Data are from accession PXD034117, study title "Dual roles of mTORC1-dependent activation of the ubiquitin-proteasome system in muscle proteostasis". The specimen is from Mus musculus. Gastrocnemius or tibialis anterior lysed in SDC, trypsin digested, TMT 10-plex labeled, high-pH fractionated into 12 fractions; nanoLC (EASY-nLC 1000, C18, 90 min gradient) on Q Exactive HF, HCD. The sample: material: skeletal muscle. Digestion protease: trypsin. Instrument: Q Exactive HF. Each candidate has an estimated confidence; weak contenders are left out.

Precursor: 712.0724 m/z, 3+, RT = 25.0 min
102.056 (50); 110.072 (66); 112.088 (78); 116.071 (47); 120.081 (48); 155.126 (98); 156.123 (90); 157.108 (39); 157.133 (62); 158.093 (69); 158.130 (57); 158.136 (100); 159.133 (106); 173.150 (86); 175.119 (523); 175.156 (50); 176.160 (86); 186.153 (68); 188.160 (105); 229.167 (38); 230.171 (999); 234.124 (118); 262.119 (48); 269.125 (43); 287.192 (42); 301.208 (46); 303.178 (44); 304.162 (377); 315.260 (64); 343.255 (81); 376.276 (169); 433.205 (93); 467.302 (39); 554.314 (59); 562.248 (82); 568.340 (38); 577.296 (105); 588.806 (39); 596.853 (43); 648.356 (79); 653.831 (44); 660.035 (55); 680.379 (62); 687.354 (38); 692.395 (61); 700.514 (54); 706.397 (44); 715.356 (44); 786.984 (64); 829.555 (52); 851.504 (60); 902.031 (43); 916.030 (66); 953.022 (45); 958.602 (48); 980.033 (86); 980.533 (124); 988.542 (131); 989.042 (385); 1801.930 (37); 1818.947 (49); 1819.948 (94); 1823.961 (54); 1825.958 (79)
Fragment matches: {"y(1) +R": 175.119, "y(2) +E": 304.162, "y(3) +E": 433.205, "y(4) +E": 562.248, "y(7)(2+) +QK[TMT6plex]E": 588.806, "b(1) +[TMT6plex]-L": 343.255, "b(2) +K[TMT6plex]": 700.514, "b(3) +E": 829.555, "b(4) +E": 958.602, "b(7)(2+) +QK[TMT6plex]E": 786.984, "b(8)(2+) +E": 851.504, "b(9)(2+) +E": 916.030, "y(1)-H2O": 157.108, "y(1)-NH3": 158.093, "a(1)": 315.260, "prec-NH3(3+)": 706.397, "immonium E": 102.056, "immonium R-NH3": 112.088, "whole tag": 230.171}
Best hit: [TMT6plex]-LK[TMT6plex]EEQK[TMT6plex]EEEER
Assignment confidence: high, 99%
Chemical formula: C83[13C]12H159N20[15N]3O31
Error: +3.2 ppm
Intensity explained: 46%
Cleavages seen: 8 of 10
Species: Mus musculus
Neutral mass: 2133.195 Da
Order taken from the database: Q5-E7